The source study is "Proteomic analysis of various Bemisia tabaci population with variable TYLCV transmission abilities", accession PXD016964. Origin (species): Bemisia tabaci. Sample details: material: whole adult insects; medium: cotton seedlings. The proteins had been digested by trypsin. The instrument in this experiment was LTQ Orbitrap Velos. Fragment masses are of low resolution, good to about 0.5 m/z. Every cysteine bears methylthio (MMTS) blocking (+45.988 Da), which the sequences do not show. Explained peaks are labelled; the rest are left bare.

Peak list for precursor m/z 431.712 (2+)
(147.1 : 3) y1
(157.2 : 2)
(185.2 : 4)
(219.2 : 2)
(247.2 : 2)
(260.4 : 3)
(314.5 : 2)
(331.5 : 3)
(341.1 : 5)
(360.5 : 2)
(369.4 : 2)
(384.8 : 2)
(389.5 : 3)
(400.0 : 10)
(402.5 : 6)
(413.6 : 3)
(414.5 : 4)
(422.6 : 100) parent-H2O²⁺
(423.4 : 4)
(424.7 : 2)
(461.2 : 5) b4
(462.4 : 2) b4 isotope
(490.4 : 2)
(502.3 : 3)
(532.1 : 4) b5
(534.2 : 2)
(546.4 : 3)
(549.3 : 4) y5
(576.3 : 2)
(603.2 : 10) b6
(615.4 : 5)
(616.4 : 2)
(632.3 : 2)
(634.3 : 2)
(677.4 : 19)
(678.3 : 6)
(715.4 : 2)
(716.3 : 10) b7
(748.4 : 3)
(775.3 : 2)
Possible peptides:
* (pyro)-QAMM(ox)AALK, 0.90
* (pyro)-QAM(ox)MAALK, 0.05
These differ only in where the modification sits.
PTMs: cyclisation to pyroglutamate on the N-terminus and oxidation on M4
Calculated mass: 861.4088 Da
Explained intensity: 55%
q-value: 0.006
Species: Bemisia tabaci
Neutral mass: 861.409 Da